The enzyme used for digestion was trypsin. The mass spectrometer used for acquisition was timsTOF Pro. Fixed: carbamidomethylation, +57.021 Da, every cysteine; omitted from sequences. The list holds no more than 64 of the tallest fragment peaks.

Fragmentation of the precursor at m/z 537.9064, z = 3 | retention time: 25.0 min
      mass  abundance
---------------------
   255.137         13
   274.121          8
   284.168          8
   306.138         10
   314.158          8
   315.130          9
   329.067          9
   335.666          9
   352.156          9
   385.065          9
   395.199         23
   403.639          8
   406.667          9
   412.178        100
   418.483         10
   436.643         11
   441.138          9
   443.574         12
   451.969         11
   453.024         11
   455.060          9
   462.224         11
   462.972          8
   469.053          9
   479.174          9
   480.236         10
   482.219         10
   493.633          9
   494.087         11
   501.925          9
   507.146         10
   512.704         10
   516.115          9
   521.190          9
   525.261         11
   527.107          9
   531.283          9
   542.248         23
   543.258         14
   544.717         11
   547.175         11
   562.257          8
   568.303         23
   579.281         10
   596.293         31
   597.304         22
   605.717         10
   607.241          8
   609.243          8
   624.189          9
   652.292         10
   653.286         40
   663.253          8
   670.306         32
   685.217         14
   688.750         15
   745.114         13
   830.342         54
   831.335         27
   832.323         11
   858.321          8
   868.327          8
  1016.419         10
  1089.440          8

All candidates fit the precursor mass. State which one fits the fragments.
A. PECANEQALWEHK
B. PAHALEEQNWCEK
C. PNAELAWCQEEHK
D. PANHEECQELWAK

C; PNAELAWCQEEHK. b and y ions with a match: 1 for A, 0 for B, 9 for C and 0 for D.

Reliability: 99%
Fragment assignments: 255.137: a3; 284.168: y2; 335.666: y5^2+; 395.199: y3-18; 406.667: y6-18^2+; 412.178: b4; 525.261: b5; 542.248: y4; 547.175: int(CQEE); 568.303: a6; 579.281: b6-17; 596.293: b6; 652.292: y5-18; 653.286: y5-17; 670.306: y5; 830.342: y6; 1016.419: y7